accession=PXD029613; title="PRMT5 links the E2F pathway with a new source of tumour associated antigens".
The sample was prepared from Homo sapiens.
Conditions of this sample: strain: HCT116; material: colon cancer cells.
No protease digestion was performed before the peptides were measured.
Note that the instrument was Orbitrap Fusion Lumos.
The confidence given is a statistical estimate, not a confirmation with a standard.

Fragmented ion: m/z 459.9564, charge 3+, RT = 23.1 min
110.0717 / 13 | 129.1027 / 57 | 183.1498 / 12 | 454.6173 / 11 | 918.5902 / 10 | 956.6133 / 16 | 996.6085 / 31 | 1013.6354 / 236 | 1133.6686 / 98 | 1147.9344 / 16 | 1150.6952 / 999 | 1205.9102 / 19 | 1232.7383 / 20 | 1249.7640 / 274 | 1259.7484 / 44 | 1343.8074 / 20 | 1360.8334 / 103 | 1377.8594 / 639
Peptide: KVHGSLARAGKVR-[Amidated] (0.90)
PTMs: amidation on the C-terminus; Calculated monoisotopic mass: 1376.8477 Da; Intensity explained: 89%; Bond coverage: 4 of 12; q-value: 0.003; From protein: Ubiquitin-like FUBI-ribosomal protein eS30 fusion protein (FAU, P62861); Measured neutral mass: 1376.847 Da; Stretches of unproven order: S5-R13
Fragment assignments:
mz,ion
1150.70,y11
1377.86,prec
1249.76,y12
1013.64,y10
1133.67,y11-17
996.61,y10-17
1232.74,y12-17
956.61,y9
110.07,imm(H)